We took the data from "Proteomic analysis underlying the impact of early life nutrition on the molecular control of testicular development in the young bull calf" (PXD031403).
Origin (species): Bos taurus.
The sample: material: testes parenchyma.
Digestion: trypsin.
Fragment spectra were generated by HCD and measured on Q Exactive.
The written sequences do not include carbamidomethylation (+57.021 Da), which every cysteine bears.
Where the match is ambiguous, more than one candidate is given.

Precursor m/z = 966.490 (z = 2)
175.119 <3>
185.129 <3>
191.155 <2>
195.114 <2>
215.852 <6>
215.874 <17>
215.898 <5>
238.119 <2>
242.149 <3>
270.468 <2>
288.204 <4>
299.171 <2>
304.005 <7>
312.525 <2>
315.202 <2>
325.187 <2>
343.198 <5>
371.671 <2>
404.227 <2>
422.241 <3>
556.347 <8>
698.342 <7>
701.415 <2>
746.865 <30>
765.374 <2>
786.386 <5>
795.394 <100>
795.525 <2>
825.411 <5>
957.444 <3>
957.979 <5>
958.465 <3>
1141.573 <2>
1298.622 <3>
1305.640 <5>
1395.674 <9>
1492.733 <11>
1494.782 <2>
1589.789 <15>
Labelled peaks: y1 +R (175.119) | y2 +I (288.204) | y7 (825.411) | y12 (1298.622) | y13 +P (1395.674) | y13^2 (698.342) | y14 +P (1492.733) | y14^2 (746.865) | y15 +P (1589.789) | y15^2 (795.394) | b2 +LA (185.129) | b3 +G (242.149) | b4 +T (343.198) | y15-H2O^2 (786.386) | b4-H2O (325.187) | b5-H2O (422.241) | a4 (315.202) | precursor-NH3^2 (957.979) | int. PP (195.114)
Sequences that fit: {"LAGTPPPGTTVDSYTGEIR": "very strong"}
Mods: none; Formula: C84H134N22O30; Matched intensity: 74%; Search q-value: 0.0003; Source protein: Protocadherin-16 (DCHS1, A0AAA9S2A5); Precursor neutral mass: 1930.965 Da